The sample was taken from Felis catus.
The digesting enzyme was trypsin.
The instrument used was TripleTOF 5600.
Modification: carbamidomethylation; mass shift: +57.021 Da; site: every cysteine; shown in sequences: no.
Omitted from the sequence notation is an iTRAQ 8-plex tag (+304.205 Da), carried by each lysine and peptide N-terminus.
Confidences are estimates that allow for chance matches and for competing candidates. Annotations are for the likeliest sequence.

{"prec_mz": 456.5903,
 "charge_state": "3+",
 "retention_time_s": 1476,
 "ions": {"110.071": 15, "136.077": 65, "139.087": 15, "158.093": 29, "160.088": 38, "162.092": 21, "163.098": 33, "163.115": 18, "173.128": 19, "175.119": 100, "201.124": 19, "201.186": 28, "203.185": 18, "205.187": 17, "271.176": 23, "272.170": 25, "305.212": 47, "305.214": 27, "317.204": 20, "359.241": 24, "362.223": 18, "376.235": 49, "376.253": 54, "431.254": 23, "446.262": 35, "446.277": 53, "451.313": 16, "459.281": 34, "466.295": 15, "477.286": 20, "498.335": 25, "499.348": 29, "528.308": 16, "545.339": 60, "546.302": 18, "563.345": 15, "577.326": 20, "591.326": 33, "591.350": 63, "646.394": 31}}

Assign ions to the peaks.
y1 +R at 175.119, y3 +AI at 359.241, y4 +S at 446.277, y5 +V at 545.339, y6 +T at 646.394, b1 +A at 376.253, b3 +TN at 591.350, y1-NH3 at 158.093, y2-NH3 at 271.176, y5-NH3 at 528.308, b2-H2O at 459.281, a3 at 563.345, internal TV at 201.124, intact tag at 305.214

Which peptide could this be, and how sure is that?
ATNMTVSAIR (prob. 0.99)

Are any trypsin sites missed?
No, none.

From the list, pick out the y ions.
y1, y3, y4, y5 and y6.

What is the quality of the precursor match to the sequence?
Calculated m/z: 456.5921; error: -4.0 ppm.